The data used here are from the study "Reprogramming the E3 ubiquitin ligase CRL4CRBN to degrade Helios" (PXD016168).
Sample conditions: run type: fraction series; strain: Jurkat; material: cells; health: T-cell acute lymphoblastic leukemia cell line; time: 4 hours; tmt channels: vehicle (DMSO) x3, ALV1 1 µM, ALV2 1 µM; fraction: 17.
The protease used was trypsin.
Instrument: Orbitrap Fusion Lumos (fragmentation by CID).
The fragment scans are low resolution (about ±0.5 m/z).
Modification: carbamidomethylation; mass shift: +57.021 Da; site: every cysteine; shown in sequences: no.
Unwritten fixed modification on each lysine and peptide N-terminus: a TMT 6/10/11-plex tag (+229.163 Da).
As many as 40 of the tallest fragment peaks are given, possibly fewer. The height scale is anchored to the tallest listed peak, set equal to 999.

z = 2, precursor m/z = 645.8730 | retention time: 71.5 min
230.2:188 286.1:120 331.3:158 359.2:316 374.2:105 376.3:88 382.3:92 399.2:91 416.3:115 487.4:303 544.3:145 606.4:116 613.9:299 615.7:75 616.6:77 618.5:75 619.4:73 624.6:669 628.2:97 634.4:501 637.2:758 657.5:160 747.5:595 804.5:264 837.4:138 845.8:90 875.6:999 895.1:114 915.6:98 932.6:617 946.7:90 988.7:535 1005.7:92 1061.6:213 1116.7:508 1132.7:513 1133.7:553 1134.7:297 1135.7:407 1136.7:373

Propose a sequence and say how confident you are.
EQFLQLQR [99%]

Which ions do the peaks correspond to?
| m/z | ion |
|---|---|
| 416.3 | y_3 |
| 544.3 | y_4 |
| 657.5 | y_5 |
| 804.5 | y_6 |
| 932.6 | y_7 |
| 359.2 | b_1 |
| 487.4 | b_2 |
| 634.4 | b_3 |
| 747.5 | b_4 |
| 875.6 | b_5 |
| 988.7 | b_6 |
| 1116.7 | b_7 |
| 399.2 | y_3-NH3 |
| 915.6 | y_7-NH3 |
| 331.3 | a_1 |
| 606.4 | a_3 |
| 637.2 | precursor-H2O^2 |

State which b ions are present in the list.
b1, b2, b3, b4, b5, b6 and b7.

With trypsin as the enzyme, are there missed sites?
Missed cleavages: none.

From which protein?
Ninein (NIN, Q8N4C6), residues 1992 to 1999.

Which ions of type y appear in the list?
y3, y4, y5, y6 and y7.